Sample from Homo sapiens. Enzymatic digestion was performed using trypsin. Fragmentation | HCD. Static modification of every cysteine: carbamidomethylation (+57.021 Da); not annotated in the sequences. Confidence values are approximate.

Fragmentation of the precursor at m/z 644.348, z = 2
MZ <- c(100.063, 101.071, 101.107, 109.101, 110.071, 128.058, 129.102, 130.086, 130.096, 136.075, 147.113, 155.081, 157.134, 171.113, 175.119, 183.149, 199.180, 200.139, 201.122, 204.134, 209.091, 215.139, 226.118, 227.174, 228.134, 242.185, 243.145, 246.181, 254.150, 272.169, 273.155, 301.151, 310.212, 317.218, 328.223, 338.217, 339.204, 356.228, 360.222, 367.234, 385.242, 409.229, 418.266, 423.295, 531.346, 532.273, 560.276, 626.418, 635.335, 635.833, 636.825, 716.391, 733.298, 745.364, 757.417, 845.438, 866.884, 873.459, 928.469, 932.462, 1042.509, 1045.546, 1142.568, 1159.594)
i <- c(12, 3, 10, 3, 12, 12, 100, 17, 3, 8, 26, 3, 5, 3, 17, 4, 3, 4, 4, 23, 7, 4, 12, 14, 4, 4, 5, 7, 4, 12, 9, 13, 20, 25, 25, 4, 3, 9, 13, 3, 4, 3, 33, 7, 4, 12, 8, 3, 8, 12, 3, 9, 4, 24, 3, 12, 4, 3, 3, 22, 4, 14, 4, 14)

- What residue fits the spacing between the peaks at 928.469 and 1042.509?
  The gap amounts to 114.040; the matching residue is asparagine (N) at residue mass 114.043.

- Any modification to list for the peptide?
  No, there is none to report.

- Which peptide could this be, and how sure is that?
  KNLSEALGDNVK
Estimated confidence: 0.99
Other contenders: none in contention

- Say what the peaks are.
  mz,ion
101.11,a1
129.10,y1-H2O
130.09,y1-NH3
147.11,y1
226.12,b2-NH3
243.15,b2
246.18,y2
338.22,b3-H2O
339.20,b3-NH3
356.23,b3
360.22,y3
532.27,y5
635.34,p-H2O++
635.83,p-NH3++
716.39,y7
845.44,y8
928.47,b9
932.46,y9
1042.51,b10
1045.55,y10
1142.57,y11-NH3
1159.59,y11

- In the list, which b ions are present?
  b2, b3, b9 and b10.

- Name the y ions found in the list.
  y1, y2, y3, y5, y7, y8, y9, y10 and y11.

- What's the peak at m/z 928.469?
  The signal at m/z 928.469 is annotated b9: the first 9 residues (KNLSEALGD), charge 1+.

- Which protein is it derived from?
  Transcriptional adapter 1 (TADA1, Q96BN2), residues 13 to 24.